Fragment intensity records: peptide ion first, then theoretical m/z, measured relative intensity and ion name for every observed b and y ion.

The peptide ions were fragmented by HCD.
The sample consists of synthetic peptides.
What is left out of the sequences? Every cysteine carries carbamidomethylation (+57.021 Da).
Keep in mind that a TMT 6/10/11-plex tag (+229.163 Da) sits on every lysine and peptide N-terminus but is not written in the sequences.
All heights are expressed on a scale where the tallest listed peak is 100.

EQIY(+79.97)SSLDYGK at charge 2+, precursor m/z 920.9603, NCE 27
359.213 40 b_1
376.276 15 y_1
433.297 25 y_2
487.271 26 b_2
596.361 100 y_3
600.355 19 b_3
711.387 17 y_4
741.858 3 y_10²⁺
824.472 6 y_5
843.385 16 b_4
930.417 6 b_5
998.536 9 y_7
1017.449 3 b_6
1130.533 5 b_7
1241.565 10 y_8
1245.560 52 b_8
1354.649 10 y_9
1408.624 7 b_9
1482.708 2 y_10

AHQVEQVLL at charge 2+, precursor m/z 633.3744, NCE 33
245.186 5 y_2
333.200 10 b_4²⁺
397.722 22 b_5²⁺
438.266 5 b_2
461.751 100 b_6²⁺
511.285 25 b_7²⁺
566.325 6 b_3
567.827 1 b_8²⁺
665.393 6 b_4
794.436 8 b_5
922.494 5 b_6
1021.563 3 b_7

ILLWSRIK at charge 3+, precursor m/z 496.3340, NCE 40
323.234 5 y_3²⁺
343.254 58 b_1
366.750 4 y_4²⁺
376.276 77 y_1
456.338 100 b_2
459.790 6 y_5²⁺
489.360 71 y_2
499.821 26 b_6²⁺
516.332 12 y_6²⁺
556.363 4 b_7²⁺
569.422 99 b_3
572.874 39 y_7²⁺
645.461 2 y_3
732.493 6 y_4
755.502 16 b_4
842.534 11 b_5
918.572 12 y_5
1031.656 7 y_6
1144.740 7 y_7